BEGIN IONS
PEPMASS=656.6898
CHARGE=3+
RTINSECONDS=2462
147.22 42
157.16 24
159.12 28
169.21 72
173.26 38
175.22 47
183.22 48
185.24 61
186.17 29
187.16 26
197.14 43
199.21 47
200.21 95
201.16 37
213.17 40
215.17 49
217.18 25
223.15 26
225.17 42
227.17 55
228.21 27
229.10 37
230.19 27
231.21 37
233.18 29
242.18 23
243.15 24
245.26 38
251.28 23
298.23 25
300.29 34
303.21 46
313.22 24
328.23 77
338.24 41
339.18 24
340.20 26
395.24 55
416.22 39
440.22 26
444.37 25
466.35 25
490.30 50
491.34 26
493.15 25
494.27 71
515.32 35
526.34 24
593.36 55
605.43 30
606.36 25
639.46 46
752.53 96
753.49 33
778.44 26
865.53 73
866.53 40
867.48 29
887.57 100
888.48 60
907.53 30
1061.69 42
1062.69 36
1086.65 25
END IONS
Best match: SHIGVVGQEPVLFDTTIR (99%)
Modifications: none | Precursor mass error: -0.0 ppm | Matched intensity: 34% | From protein: ABC-type xenobiotic transporter (551167, A0A7M7GX13) | Location: 533-550 | Observed mass: 1967.048 Da | Order taken from the database: S1-H2, G7-Q8, P10-V11, T15-I17
Ion assignments: 175.22 = y1, 490.30 = y4, 605.43 = y5, 752.53 = y6, 865.53 = y7, 1061.69 = y9, 225.17 = b2, 338.24 = b3, 395.24 = b4, 494.27 = b5, 593.36 = b6, 778.44 = b8, 907.53 = b9, 157.16 = y1-H2O, 1086.65 = b11-NH3, 197.14 = a2, 466.35 = a5, 753.49 = y6 M+1, 866.53 = y7 M+1, 1062.69 = y9 M+1

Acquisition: The biological material was derived from Apis mellifera. Conditions of this sample: material: hemocytes; extract: cell-surface tryptic shaving peptides. Digestion: trypsin. Fragmentation by HCD; spectra measured on Orbitrap Exploris 240. MS2 resolution: low (0.5 m/z tolerance).